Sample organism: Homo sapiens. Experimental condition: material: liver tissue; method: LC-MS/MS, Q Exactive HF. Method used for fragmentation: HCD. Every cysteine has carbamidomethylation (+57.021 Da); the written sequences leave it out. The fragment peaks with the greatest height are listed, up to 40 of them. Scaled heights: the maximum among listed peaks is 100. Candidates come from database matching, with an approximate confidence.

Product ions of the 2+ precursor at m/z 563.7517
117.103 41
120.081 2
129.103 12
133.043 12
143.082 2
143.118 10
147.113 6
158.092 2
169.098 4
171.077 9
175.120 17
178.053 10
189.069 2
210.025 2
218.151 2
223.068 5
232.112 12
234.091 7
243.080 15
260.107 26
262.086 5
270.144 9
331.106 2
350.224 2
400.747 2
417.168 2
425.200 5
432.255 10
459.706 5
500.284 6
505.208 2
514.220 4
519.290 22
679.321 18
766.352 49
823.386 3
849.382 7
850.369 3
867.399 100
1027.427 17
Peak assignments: 175.120 = y1 +R; 432.255 = y4 +GSL; 519.290 = y5 +S; 679.321 = y6 +C; 766.352 = y7 +S; 867.399 = y8 +T; 1027.427 = y9 +C; 514.220 = y9++; 260.107 = b2 +VC; 158.092 = y1-NH3; 849.382 = y8-H2O; 850.369 = y8-NH3; 425.200 = y8-H2O++; 232.112 = a2; 234.091 = int CT-CO; 262.086 = int CT; 133.043 = Imm-C(cam)
Proposed peptide: VCTSCSGSLR, 99%
Mods: only the fixed ones
Molecular formula: C42H75N15O17S2
Explained intensity: 67%
Precursor neutral mass: 1125.489 Da